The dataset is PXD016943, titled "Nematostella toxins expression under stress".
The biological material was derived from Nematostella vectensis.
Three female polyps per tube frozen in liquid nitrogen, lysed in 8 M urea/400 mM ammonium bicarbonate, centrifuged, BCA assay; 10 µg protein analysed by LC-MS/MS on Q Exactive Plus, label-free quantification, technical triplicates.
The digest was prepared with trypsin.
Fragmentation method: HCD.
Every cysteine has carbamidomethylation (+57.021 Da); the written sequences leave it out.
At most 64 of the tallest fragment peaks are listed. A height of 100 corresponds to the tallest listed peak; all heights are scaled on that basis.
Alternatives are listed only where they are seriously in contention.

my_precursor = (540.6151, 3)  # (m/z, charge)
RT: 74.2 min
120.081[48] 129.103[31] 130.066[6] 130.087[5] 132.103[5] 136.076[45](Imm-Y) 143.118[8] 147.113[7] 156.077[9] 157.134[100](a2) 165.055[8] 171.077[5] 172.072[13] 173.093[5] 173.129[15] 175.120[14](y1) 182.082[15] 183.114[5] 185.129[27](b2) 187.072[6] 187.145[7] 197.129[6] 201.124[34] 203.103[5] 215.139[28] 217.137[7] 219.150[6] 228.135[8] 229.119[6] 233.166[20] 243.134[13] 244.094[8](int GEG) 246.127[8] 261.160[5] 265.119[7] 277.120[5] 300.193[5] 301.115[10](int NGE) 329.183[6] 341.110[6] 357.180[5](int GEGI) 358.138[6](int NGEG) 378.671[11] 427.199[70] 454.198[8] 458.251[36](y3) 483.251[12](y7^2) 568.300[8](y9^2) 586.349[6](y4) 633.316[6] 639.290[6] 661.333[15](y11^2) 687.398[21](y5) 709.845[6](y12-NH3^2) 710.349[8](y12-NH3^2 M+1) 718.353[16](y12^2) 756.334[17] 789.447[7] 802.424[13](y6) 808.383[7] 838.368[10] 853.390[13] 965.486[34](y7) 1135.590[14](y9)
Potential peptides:
1. AINGEGIYDTKPWR [99%]
PTMs: none | Chemical formula: C73H110N20O22 | Monoisotopic mass: 1618.8104 Da | Intensity explained: 43% | Taxon: Nematostella vectensis | Termini: one end was not made by the enzyme